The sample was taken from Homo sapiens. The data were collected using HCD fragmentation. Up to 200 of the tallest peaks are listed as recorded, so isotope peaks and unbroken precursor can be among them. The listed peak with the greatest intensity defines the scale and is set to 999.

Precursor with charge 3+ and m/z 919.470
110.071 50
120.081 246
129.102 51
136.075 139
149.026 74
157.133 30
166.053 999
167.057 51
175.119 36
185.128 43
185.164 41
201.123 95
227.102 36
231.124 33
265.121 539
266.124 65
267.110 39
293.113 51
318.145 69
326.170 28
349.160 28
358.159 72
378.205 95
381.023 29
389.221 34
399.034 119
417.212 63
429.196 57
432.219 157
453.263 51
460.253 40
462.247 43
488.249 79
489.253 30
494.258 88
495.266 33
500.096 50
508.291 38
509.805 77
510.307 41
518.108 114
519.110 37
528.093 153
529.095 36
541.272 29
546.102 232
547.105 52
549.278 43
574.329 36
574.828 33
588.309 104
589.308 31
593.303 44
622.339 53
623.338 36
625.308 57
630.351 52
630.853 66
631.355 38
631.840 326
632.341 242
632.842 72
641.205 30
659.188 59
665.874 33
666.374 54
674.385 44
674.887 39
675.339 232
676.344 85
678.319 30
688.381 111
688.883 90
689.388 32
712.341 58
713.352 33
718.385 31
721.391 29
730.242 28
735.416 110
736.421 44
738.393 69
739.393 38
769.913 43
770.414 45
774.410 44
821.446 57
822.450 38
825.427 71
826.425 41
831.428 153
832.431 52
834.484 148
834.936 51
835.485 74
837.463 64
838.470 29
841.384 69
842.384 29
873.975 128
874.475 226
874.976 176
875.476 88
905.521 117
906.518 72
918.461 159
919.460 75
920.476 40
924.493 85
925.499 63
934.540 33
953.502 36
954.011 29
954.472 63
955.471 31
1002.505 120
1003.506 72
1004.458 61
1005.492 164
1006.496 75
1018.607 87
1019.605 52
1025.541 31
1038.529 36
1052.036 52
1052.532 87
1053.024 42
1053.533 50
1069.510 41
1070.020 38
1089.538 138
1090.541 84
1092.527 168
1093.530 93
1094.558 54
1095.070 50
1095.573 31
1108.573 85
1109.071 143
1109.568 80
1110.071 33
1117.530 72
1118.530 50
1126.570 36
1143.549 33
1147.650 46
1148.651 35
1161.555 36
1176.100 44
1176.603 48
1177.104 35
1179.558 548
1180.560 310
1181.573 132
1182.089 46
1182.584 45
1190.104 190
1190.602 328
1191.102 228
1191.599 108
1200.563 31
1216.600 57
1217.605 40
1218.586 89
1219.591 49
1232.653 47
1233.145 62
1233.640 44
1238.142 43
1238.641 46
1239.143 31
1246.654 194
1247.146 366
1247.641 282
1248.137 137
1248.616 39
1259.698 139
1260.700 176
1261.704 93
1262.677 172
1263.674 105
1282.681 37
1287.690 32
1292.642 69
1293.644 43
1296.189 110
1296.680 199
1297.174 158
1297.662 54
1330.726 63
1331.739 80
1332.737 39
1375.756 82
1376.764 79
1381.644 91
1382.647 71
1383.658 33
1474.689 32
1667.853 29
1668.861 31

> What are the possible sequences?
1. IKHENIVALEDIYESPNHLYLVM[Oxidation], probability 99%

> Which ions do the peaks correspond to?
y1 (166.053), y2 (265.121), b21^2+ isotope (1247.146), b20^2+ isotope (1190.602), b11^2+ (631.840), b21^2+ 2nd isotope (1247.641), b11^2+ isotope (632.341), b20^2+ 2nd isotope (1191.102), b22^2+ isotope (1296.680), b21^2+ (1246.654), b20^2+ (1190.104), b11 (1262.677), b22^2+ 2nd isotope (1297.174), b7 (834.484), b19^2+ isotope (1109.071), imm Y (136.075), y9 (1089.538), b21^2+ 3rd isotope (1248.137), y8 (1002.505), b8 (905.521), b12^2+ (688.381), b22^2+ (1296.189), b6 (735.416), b20^2+ 3rd isotope (1191.599), b11 isotope (1263.674), y2-64 (201.123), y3 (378.205), y11 (1381.644), b12^2+ isotope (688.883), y10 (1218.586), b9 (1018.607), b18^2+ isotope (1052.532), b19^2+ (1108.573), y9 isotope (1090.541), b12 (1375.756), b19^2+ 2nd isotope (1109.568), b12 isotope (1376.764), b9^2+ (509.805), b7 isotope (835.485), internal LED (358.159), b11^2+ 2nd isotope (632.842), y8 isotope (1003.506), b8 isotope (906.518), y11 isotope (1382.647), b14-18^2+ (825.427), internal PNHLYL (738.393), y2 isotope (266.124), internal ALED (429.196), internal PNHLY (625.308), b5 (622.339), b18^2+ (1052.036), b9 isotope (1019.605), y1 isotope (167.057), b8^2+ (453.263), b18^2+ 3rd isotope (1053.533), imm H (110.071), y10 isotope (1219.591), b10 (1147.650), b21-17^2+ isotope (1238.641), b13^2+ isotope (770.414), b6 isotope (736.421), b21-17^2+ (1238.142), b13^2+ (769.913), internal PNHL (462.247), b18^2+ 2nd isotope (1053.024), b9^2+ isotope (510.307), b4 (508.291), internal PNHLYL isotope (739.393), b5 isotope (623.338), b10^2+ (574.329), b10 isotope (1148.651), y11 2nd isotope (1383.658), b10^2+ isotope (574.828), b19^2+ 3rd isotope (1110.071), b12^2+ 2nd isotope (689.388), b21-17^2+ 2nd isotope (1239.143), y10-18 (1200.563), y9-64 (1025.541), b6-17 (718.385), b14 isotope (1668.861), b14 (1667.853), y4 (541.272), internal PNH (349.160)

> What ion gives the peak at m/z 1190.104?
Assignment for m/z 1190.104: b20^2+, i.e. the first 20 residues (IKHENIVALEDIYESPNHLY), charge 2+.

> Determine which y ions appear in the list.
y1, y2, y3, y4, y8, y9, y10 and y11.

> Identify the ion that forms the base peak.
Ion y1 is the peak at m/z 166.053: the last residue (M), charge 1+.